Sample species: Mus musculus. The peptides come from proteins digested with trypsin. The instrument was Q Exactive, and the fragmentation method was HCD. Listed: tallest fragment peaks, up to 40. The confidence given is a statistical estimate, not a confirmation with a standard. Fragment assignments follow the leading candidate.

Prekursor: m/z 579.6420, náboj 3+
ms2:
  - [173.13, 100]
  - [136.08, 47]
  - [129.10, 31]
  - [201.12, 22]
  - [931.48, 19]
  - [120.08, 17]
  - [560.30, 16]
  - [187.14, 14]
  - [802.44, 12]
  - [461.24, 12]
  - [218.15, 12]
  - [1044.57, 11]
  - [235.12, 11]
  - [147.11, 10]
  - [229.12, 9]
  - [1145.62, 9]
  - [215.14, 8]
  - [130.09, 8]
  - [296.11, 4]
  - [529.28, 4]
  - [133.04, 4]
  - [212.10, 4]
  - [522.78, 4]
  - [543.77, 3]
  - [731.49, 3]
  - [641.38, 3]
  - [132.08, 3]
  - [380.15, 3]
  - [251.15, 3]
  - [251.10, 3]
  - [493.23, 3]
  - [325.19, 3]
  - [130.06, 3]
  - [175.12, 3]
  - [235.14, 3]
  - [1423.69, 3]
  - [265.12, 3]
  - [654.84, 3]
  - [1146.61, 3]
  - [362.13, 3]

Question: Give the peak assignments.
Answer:
147.11 → y(1)+
218.15 → y(2)+
461.24 → y(4)+
560.30 → y(5)+
802.44 → y(6)+
931.48 → y(7)+
1044.57 → y(8)+
522.78 → y(8)++
201.12 → b(2)+
129.10 → y(1)-H2O+
130.09 → y(1)-NH3+
173.13 → a(2)+
187.14 → TL-CO internal
215.14 → TL internal
229.12 → ID internal
265.12 → YT internal
362.13 → DYT-H2O internal
380.15 → DYT internal
493.23 → IDYT internal
136.08 → immonium Y

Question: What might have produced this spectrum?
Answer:
* SIIDYTLEK[+114.0429]VNEAK | 0.99

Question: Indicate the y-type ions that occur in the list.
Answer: y1, y2, y4, y5, y6, y7 and y8.